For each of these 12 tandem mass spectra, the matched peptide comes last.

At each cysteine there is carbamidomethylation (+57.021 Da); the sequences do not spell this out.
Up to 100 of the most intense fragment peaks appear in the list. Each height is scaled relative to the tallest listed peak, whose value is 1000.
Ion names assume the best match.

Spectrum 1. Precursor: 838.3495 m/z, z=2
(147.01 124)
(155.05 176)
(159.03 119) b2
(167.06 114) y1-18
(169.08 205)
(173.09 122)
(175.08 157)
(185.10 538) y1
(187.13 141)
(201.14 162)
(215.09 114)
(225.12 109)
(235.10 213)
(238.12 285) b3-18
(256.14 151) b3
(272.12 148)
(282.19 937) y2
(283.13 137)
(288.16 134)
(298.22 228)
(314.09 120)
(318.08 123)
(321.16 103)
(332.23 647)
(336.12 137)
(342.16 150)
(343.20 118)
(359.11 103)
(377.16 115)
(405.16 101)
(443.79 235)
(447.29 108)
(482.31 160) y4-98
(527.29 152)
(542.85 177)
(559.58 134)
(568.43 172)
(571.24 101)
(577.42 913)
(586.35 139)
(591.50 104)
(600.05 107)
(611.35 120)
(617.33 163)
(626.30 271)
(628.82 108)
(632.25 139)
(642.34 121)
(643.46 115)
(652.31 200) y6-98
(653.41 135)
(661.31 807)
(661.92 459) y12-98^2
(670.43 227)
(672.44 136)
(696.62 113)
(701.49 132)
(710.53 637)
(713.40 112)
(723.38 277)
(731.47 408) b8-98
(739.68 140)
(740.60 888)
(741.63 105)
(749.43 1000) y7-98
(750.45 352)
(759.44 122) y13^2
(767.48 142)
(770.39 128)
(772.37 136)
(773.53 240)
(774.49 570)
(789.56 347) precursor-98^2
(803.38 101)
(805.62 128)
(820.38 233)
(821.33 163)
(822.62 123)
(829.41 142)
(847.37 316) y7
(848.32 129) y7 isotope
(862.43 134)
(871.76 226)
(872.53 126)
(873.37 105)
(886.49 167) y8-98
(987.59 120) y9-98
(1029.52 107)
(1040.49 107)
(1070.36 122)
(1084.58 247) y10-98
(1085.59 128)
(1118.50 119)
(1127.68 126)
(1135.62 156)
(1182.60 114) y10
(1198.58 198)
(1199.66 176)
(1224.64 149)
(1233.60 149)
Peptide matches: {"SAPAS(ph)PTHPGLMS(ph)PR(+10)": "fairly confident, 95%"}
Formula: C58[13C]6H106N16[15N]4O26P2S
Theoretical neutral mass: 1674.6866 Da
Precursor mass error: -1.3 ppm

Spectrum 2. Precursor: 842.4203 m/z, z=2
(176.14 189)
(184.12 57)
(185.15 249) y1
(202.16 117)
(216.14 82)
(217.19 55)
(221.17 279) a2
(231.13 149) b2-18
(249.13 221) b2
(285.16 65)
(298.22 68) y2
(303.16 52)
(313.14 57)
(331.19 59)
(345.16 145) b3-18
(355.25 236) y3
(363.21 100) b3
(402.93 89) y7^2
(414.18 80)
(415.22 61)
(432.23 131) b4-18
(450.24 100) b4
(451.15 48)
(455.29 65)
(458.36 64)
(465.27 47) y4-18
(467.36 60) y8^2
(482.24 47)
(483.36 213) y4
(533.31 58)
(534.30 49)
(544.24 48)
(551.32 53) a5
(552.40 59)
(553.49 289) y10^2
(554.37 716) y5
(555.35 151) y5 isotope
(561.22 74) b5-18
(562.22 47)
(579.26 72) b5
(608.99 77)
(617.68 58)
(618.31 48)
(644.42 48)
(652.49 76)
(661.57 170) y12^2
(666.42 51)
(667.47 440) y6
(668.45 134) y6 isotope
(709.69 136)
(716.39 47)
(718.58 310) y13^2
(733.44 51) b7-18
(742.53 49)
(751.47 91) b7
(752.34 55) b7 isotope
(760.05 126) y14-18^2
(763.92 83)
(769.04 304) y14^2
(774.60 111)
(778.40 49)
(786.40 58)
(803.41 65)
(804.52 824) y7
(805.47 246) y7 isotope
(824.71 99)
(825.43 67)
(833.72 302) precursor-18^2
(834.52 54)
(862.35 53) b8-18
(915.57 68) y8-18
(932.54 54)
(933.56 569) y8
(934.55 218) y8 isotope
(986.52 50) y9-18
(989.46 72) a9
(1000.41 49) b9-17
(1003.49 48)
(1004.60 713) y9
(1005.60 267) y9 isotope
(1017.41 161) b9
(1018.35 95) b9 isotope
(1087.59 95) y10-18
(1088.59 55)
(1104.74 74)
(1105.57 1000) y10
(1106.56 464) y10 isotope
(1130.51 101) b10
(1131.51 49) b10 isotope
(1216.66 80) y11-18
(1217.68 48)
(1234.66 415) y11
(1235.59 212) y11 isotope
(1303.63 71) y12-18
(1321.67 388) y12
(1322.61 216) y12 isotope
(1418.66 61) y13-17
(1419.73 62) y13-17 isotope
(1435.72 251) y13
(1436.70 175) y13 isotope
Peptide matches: {"FTNSETAEHIAQGLR(+10)": "confident, 99%"}
Formula: C65[13C]6H112N18[15N]4O25
Theoretical neutral mass: 1682.8252 Da
Precursor mass error: +0.5 ppm

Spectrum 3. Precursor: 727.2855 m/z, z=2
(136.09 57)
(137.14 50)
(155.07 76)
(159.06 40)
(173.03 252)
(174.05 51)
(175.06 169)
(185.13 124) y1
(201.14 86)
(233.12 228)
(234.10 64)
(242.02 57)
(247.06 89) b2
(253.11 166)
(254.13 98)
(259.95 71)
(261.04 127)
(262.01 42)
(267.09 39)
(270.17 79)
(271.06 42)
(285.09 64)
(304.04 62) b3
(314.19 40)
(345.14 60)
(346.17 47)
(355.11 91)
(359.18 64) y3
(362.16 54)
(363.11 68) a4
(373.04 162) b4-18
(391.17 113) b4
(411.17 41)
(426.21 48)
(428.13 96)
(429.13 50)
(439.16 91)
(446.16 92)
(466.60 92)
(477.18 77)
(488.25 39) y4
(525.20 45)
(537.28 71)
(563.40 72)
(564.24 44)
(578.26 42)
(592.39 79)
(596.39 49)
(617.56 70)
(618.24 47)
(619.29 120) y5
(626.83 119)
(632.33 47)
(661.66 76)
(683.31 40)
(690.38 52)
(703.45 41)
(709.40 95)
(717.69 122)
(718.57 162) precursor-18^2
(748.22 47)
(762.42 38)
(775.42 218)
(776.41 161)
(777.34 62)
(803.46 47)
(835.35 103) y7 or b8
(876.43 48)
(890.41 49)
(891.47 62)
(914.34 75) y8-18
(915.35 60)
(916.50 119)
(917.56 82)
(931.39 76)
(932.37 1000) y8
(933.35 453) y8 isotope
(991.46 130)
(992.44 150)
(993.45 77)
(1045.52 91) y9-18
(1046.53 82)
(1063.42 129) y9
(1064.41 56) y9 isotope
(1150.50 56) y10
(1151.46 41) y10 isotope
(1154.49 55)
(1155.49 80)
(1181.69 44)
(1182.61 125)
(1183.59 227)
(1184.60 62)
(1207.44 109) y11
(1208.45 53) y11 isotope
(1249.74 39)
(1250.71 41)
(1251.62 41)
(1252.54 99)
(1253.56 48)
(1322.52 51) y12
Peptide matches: {"MDGSMPSEMESSR(+10)": "confident, 99%"}
Formula: C48[13C]6H90N12[15N]4O24S3
Theoretical neutral mass: 1452.5559 Da
Precursor mass error: +0.4 ppm

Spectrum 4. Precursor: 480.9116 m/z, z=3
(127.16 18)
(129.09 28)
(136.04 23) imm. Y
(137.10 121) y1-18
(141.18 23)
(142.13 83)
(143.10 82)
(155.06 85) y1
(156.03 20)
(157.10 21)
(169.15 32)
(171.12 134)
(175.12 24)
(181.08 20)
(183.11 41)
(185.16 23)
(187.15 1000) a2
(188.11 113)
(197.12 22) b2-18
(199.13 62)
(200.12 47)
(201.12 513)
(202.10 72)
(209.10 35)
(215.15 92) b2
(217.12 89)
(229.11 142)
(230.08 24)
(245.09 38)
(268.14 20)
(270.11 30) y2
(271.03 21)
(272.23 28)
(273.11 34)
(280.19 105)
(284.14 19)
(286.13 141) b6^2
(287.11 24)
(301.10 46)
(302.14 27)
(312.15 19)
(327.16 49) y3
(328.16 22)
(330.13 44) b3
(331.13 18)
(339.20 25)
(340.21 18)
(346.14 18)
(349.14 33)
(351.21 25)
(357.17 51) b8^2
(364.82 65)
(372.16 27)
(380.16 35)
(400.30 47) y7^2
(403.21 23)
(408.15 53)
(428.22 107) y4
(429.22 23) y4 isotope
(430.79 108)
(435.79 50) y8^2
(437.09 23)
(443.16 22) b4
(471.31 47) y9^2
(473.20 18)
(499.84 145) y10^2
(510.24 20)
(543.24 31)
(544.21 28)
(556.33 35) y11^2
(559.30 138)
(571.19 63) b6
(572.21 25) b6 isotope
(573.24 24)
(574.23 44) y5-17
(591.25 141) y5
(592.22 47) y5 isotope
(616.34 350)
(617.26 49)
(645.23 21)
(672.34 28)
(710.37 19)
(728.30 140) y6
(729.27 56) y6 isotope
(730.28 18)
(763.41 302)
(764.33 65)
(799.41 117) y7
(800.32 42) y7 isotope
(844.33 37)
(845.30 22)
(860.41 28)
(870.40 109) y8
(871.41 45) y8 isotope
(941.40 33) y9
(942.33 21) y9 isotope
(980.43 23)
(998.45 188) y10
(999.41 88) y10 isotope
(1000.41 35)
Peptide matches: {"TIDLGAAAHYTGDK(+8)": "confident, 99%"}
Formula: C56[13C]6H97N15[15N]2O22
Theoretical neutral mass: 1439.7136 Da
Precursor mass error: -0.4 ppm

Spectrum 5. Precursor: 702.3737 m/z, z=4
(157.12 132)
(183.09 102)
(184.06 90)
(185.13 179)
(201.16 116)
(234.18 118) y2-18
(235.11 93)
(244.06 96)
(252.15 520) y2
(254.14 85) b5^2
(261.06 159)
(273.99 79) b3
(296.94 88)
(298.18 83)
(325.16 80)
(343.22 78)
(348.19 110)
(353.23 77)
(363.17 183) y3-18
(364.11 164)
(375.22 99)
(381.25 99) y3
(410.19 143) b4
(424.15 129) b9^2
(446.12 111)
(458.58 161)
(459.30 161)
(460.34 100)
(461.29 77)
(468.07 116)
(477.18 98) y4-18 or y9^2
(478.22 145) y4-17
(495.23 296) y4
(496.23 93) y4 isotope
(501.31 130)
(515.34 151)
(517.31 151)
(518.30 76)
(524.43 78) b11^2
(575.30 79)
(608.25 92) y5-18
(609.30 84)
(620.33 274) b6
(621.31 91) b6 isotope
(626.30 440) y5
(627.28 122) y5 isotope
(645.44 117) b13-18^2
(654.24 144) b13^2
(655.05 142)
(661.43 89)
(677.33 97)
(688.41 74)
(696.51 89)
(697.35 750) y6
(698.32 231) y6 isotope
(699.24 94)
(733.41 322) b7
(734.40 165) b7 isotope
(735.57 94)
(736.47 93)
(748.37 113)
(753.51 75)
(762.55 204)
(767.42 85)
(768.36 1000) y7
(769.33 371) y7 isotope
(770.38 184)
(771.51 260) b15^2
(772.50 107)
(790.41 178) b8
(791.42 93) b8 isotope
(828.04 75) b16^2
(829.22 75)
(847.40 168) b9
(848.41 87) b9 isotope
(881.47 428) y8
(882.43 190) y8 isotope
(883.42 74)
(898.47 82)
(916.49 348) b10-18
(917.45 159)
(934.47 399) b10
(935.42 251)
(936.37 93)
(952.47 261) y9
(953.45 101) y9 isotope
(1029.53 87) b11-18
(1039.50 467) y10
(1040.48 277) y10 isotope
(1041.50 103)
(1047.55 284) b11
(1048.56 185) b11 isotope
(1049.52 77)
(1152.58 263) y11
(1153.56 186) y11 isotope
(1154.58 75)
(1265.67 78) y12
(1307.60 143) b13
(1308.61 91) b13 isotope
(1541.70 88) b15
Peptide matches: {"SGEK(+8)PLLGGSLMEYAILSAIAAMNEPK(+8)": "confident, 99%"}
Formula: C111[13C]12H204N26[15N]4O39S2
Theoretical neutral mass: 2805.4627 Da
Precursor mass error: +1.1 ppm

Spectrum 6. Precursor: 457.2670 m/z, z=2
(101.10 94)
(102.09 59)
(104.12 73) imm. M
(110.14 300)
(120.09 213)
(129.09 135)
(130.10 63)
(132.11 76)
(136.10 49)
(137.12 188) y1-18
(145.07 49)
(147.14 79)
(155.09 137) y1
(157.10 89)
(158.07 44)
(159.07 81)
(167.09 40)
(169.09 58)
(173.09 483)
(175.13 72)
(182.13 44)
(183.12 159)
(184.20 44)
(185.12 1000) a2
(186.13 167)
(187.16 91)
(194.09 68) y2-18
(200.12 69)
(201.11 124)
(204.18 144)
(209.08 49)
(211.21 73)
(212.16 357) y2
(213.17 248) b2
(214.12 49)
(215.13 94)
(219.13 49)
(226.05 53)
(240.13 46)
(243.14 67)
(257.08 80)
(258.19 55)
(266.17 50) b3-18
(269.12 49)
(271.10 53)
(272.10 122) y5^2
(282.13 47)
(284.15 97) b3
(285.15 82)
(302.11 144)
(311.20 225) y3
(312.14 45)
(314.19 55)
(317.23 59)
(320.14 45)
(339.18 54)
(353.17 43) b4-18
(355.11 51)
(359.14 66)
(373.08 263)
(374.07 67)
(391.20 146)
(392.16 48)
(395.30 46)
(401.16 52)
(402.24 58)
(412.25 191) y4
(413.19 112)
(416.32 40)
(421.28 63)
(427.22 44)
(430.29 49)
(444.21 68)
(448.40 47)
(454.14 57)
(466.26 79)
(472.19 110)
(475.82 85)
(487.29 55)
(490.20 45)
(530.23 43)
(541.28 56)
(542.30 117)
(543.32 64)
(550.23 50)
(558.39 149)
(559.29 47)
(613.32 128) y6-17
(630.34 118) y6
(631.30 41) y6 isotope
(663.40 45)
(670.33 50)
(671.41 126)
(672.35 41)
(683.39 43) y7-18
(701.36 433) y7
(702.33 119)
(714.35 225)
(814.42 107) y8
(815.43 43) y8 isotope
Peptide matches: {"VIASMTVGK(+8)": "confident, 99%"}
Formula: C33[13C]6H72N8[15N]2O12S
Theoretical neutral mass: 912.5194 Da
Precursor mass error: +0.1 ppm

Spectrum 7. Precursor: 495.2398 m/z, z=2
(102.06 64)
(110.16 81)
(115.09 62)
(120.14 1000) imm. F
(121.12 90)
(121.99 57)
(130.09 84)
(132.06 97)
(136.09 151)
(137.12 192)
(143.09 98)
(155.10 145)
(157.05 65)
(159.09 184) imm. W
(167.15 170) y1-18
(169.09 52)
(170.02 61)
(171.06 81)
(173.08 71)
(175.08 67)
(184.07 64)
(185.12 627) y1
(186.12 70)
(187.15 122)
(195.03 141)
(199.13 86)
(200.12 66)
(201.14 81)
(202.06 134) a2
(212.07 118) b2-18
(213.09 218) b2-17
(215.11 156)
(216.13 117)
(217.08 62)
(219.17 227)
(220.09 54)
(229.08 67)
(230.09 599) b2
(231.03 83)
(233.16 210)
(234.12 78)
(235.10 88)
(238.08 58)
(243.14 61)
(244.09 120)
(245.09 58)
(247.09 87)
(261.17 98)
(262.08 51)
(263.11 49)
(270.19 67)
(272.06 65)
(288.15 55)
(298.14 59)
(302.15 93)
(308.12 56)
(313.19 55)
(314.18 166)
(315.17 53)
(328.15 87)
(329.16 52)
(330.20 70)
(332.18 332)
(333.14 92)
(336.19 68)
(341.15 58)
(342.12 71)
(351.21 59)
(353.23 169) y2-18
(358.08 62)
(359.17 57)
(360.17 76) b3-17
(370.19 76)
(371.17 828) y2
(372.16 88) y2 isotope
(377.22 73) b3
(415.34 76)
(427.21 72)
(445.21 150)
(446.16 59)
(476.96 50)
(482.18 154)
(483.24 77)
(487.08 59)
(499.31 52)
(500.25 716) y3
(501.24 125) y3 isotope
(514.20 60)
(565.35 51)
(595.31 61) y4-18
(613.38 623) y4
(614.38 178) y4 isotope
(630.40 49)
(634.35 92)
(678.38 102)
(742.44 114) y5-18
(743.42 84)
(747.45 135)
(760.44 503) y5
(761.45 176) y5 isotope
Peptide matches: {"DNFLEWR(+10)": "confident, 99%"}
Formula: C39[13C]6H62N8[15N]4O13
Theoretical neutral mass: 988.4642 Da
Precursor mass error: +0.9 ppm

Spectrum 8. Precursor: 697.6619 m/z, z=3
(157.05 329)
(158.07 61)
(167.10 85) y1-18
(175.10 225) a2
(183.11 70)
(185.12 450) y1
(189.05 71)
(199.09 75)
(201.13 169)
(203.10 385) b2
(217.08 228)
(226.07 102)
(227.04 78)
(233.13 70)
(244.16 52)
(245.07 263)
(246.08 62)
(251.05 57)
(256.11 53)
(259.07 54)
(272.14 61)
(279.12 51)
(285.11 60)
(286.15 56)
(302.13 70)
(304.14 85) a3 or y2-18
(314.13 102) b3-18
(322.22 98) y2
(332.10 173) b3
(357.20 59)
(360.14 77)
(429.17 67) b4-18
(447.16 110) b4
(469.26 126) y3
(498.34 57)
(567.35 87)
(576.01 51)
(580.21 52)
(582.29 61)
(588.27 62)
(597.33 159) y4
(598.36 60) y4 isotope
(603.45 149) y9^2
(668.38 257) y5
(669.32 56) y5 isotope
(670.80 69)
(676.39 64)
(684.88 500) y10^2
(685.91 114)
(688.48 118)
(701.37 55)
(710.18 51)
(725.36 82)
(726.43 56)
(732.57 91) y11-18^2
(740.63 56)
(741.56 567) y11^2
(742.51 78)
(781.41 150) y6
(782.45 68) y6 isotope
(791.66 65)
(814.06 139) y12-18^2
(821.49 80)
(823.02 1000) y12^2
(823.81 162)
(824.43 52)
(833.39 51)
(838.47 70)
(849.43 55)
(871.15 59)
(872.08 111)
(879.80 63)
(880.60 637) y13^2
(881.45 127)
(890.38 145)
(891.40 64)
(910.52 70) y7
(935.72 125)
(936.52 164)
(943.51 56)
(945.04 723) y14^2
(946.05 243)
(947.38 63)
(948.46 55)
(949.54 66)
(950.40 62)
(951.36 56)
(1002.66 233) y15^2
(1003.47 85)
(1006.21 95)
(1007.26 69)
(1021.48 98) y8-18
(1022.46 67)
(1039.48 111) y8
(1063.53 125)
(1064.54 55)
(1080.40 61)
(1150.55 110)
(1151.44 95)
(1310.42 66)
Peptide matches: {"SDEDYLYR(+10)EELAQFHR(+10)": "confident, 99%"}
Formula: C79[13C]12H131N17[15N]8O31
Theoretical neutral mass: 2089.9608 Da
Precursor mass error: +1.5 ppm

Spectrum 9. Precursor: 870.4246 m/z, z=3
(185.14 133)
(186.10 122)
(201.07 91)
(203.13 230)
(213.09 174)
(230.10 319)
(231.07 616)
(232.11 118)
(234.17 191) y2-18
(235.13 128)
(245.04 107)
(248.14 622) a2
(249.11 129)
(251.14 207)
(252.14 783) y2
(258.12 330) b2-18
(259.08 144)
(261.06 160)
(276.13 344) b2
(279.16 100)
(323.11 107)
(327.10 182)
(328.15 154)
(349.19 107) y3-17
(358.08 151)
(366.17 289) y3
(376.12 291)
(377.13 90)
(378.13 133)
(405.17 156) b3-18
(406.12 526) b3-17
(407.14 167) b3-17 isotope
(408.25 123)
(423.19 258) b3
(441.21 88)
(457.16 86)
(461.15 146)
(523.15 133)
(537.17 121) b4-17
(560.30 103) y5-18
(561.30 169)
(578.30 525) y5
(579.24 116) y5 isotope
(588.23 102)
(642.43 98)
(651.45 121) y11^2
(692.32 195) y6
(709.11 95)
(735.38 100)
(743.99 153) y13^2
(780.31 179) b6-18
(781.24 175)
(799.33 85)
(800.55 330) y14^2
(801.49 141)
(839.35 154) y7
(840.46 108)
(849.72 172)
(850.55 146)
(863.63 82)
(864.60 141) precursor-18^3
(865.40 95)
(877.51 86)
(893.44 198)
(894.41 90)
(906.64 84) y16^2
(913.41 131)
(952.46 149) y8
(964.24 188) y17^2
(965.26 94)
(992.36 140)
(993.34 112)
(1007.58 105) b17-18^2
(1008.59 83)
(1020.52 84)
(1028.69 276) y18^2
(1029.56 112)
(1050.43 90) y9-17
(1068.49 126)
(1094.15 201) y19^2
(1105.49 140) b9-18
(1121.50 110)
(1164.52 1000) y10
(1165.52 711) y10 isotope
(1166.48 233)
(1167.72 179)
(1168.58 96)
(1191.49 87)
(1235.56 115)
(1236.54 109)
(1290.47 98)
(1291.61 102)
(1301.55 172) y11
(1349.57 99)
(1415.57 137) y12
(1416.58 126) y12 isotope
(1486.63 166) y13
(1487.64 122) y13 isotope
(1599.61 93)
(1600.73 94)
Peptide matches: {"QFFMEDIVLANHPDIFNPDNPK(+8)": "confident, 99%"}
Formula: C113[13C]6H173N27[15N]2O35S
Theoretical neutral mass: 2608.2512 Da
Precursor mass error: +0.3 ppm

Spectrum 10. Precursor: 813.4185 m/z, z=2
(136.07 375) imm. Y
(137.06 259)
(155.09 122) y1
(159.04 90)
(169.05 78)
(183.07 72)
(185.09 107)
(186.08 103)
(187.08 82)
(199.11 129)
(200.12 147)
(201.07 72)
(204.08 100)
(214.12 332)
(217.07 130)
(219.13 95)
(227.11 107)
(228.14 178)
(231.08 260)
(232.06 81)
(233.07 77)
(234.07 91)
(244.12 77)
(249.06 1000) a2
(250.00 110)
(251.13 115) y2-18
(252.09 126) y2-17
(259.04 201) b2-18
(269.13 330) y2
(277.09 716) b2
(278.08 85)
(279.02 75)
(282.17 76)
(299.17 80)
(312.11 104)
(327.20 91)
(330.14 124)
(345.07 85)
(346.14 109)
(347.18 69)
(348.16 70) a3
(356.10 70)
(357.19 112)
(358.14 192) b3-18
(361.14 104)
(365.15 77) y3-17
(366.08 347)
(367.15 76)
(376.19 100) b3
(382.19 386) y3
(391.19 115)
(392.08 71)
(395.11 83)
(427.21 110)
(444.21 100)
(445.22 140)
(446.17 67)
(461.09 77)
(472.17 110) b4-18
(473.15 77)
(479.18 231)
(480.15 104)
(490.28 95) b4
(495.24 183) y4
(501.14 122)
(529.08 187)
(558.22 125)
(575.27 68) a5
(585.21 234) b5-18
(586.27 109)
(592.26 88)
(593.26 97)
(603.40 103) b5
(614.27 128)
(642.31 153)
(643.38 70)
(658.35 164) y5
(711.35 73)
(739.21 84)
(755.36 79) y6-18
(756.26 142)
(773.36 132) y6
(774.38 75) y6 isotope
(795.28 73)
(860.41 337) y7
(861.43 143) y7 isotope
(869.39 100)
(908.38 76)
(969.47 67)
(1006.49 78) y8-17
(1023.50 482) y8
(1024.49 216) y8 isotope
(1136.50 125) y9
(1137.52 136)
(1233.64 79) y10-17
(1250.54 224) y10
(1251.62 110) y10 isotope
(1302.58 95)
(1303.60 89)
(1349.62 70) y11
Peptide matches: {"EFVNLYSDYILNK(+8)": "confident, 99%"}
Formula: C70[13C]6H112N14[15N]2O23
Theoretical neutral mass: 1624.8228 Da
Precursor mass error: -0.2 ppm

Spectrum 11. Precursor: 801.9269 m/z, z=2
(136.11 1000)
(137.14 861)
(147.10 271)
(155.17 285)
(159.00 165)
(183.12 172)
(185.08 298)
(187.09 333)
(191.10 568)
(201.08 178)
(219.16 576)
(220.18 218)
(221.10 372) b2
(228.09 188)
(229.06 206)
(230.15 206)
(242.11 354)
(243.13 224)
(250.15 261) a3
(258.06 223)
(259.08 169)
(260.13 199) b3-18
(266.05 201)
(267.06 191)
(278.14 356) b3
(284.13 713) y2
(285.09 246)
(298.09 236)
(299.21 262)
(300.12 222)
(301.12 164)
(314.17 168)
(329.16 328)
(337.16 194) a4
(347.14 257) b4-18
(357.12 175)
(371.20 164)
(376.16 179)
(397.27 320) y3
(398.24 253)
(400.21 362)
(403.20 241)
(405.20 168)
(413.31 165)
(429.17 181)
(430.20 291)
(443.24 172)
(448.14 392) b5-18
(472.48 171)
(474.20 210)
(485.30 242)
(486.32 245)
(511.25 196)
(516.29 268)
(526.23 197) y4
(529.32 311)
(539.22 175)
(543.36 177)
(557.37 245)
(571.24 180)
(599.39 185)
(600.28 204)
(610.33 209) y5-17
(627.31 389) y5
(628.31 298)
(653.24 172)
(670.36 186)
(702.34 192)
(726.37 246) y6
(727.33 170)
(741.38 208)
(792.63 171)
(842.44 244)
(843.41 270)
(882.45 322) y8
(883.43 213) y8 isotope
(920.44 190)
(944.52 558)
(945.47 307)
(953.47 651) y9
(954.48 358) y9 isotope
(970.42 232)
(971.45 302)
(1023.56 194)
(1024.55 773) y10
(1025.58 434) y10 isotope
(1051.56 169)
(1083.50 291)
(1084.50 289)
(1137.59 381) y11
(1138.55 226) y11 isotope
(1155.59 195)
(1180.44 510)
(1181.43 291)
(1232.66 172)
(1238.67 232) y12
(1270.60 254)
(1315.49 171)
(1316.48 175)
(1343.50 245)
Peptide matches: {"YGGSTIAAGVVTEIK(+8)E": "confident, 99%"}
Formula: C64[13C]6H115N15[15N]2O25
Theoretical neutral mass: 1601.8392 Da
Precursor mass error: +0.0 ppm

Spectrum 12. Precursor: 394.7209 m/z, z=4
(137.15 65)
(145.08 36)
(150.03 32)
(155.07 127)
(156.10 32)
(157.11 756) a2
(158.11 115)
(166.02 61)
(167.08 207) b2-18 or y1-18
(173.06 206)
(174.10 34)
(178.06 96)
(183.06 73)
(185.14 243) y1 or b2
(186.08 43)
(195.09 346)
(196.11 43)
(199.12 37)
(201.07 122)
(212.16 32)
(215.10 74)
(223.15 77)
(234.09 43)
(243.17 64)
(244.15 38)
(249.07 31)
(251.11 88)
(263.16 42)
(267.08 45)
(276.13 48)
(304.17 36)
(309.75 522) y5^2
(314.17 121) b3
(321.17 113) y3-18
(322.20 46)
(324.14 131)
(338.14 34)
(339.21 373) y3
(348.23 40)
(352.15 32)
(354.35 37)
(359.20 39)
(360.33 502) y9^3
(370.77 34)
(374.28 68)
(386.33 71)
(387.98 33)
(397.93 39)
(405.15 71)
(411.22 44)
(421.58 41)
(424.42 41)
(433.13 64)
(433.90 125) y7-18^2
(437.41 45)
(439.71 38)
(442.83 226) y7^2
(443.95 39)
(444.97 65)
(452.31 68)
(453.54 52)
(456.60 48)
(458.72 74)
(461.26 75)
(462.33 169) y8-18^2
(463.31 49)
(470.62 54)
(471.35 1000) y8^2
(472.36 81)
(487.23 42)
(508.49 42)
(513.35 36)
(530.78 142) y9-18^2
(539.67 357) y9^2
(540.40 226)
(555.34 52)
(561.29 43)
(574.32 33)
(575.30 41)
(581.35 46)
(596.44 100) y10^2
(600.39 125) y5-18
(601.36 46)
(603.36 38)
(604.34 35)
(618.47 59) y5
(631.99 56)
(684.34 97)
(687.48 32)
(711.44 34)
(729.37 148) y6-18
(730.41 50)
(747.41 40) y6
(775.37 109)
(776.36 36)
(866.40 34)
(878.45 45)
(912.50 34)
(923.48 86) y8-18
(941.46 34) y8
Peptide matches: {"AIEALHGHELR(+10)PGR(+10)": "confident, 99%"}
Formula: C55[13C]12H110N16[15N]8O19
Theoretical neutral mass: 1574.8544 Da
Precursor mass error: +0.0 ppm

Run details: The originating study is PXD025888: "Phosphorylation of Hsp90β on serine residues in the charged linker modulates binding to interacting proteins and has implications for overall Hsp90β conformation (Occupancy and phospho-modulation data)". Organism(s): Homo sapiens. Data were collected on Orbitrap Fusion. Fragments were measured at unit resolution, so match them within 0.5 m/z.